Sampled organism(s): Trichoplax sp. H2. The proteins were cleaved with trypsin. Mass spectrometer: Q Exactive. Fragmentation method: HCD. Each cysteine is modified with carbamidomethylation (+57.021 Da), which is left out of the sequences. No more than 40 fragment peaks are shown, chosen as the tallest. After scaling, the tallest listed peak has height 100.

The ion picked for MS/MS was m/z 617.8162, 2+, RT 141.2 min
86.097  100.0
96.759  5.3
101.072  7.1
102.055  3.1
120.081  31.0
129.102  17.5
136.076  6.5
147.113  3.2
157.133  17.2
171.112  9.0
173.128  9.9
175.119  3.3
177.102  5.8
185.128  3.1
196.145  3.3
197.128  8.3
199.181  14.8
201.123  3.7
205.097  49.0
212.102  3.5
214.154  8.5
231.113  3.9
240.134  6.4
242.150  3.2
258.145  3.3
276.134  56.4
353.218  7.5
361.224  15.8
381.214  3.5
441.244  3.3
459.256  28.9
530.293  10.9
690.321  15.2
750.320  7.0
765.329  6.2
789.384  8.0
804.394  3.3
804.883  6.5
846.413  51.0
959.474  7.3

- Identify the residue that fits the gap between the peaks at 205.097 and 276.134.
  The step is 71.037; alanine (A) has residue mass 71.037 and matches it.

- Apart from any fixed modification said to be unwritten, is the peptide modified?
  No, none.

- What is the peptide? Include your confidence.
  FGAIGVCAPNTK - confident

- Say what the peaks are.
  Imm-L/I = 86.097 | Imm-F = 120.081 | y1-H2O = 129.102 | y1 = 147.113 | int(AI-CO) = 157.133 | int(IG) = 171.112 | a2 = 177.102 | int(AI) = 185.128 | b2 = 205.097 | int(PN) = 212.102 | int(GAI) = 242.150 | b3 = 276.134 | y4-H2O = 441.244 | y4 = 459.256 | y5 = 530.293 | y6 = 690.321 | y7 = 789.384 | y8 = 846.413

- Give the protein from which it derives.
  Luciferin 4-monooxygenase (TRIADDRAFT_19929, B3RJA0, Trichoplax adhaerens), residues 345 to 356.